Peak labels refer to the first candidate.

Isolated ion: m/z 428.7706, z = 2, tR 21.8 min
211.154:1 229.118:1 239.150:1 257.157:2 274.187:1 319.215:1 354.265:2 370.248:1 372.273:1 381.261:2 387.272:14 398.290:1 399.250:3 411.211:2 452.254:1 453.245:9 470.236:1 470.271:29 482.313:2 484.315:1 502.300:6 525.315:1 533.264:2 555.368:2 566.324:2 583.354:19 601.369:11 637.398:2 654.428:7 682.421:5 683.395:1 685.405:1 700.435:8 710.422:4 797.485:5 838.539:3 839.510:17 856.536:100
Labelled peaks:
274.19,y2
387.27,y3
502.30,y4
601.37,y5
700.44,y6
470.27,b4
583.35,b5
682.42,b6
257.16,y2-NH3
370.25,y3-NH3
239.15,b2-NH3
452.25,b4-H2O
453.25,b4-NH3
566.32,b5-NH3
654.43,a6
856.54,p
229.12,int(DL)
First choice: RVVDLVR (99%)
Mass error: -2.8 ppm; Explained intensity: 80%; Cleavages seen: 6 of 6; Protein match: Xre-family transcriptional regulator (CCNA_02415, A0A0H3C9Q5); Location: 121-127; Protein's organism: Caulobacter vibrioides; Neutral mass: 855.527 Da; Order not fixed by the main ion series: none

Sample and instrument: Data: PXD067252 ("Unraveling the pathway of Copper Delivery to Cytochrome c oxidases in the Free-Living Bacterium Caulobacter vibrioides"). The sample was sourced from Caulobacter vibrioides NA1000. Protein digestion was performed with trypsin. Instrument: timsTOF Pro.